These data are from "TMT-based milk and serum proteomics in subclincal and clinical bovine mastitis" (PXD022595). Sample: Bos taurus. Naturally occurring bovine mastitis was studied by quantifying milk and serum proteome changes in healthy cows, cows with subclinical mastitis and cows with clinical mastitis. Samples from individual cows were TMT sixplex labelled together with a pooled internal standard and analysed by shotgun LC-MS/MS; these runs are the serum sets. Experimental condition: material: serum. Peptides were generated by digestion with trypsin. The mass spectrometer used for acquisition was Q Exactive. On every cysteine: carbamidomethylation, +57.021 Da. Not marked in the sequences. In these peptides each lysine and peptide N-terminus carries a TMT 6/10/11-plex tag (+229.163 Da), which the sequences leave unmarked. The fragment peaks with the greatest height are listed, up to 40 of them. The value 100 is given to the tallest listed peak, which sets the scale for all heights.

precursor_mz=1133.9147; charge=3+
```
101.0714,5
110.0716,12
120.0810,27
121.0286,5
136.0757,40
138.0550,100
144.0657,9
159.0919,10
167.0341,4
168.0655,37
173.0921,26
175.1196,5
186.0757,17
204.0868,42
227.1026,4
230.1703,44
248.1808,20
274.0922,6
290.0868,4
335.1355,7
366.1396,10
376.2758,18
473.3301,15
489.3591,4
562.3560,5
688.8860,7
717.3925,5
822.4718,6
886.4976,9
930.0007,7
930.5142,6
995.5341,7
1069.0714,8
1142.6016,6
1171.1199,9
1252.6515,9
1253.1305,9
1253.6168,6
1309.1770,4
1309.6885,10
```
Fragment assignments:
m/z 230.1703: cleaved tag
m/z 136.0757: imm. Y
m/z 120.0810: imm. F
m/z 173.0921: y2
m/z 1309.6885: b19(2+) 13C
m/z 1252.6515: b18(2+)
m/z 1171.1199: b17(2+)
m/z 886.4976: b12(2+)
m/z 1069.0714: b15(2+)
m/z 688.8860: b8(2+)
m/z 335.1355: int. YGN
m/z 995.5341: b14(2+)
m/z 930.0007: b13(2+)
m/z 822.4718: b11(2+)
m/z 1142.6016: b16(2+)
m/z 101.0714: imm. Q
m/z 717.3925: b9(2+)
m/z 1309.1770: b19(2+)
Possible identities:
- LDTTETEKGPIQSMFFGYLLYGNYPG	90%
PTMs: only the fixed ones
Backbone bonds with an ion: 12 of 25
Observed mass: 3398.722 Da